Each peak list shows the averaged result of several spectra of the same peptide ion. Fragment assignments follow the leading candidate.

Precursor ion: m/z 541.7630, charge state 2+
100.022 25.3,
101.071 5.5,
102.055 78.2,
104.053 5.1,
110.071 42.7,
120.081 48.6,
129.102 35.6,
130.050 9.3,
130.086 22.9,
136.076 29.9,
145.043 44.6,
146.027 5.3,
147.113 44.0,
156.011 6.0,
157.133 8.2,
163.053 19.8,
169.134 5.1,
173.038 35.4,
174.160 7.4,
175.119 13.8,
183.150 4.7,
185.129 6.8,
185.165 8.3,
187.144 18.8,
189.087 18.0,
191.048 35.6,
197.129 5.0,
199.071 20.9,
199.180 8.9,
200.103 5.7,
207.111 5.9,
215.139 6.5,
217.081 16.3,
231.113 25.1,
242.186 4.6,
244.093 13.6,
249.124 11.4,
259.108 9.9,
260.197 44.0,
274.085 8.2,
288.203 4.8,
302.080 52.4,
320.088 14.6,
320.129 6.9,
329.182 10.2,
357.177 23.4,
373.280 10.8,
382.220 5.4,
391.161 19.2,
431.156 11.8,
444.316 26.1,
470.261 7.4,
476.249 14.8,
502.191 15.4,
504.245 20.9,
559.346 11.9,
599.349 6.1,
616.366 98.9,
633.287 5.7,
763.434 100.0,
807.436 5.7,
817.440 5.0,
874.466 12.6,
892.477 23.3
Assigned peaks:
* 147.113 = y1
* 260.197 = y2
* 373.280 = y3
* 444.316 = y4
* 559.346 = y5
* 616.366 = y6
* 763.434 = y7
* 382.220 = y7^2
* 892.477 = y8
* 191.048 = b2
* 320.088 = b3
* 129.102 = y1-18
* 130.086 = y1-17
* 242.186 = y2-18
* 874.466 = y8-18
* 173.038 = b2-18
* 302.080 = b3-18
* 163.053 = a2
* 157.133 = internal-AI-28
* 185.129 = internal-AI
* 189.087 = internal-SE-28
* 199.071 = internal-SE-18
* 217.081 = internal-SE
* 244.093 = internal-GDA
* 320.129 = internal-FGD
* 357.177 = internal-GDAI
* 391.161 = internal-FGDA
* 102.055 = E immonium
* 120.081 = F immonium
Best match: CSEFGDAIIK
Estimated probability: 0.99
Modified residues: none
Formula: C47H75N11O16S
Share of listed intensity explained: 67%
Residues whose order the peaks leave open: C1-S2

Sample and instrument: Sample: Escherichia coli. Fragmentation mode: HCD.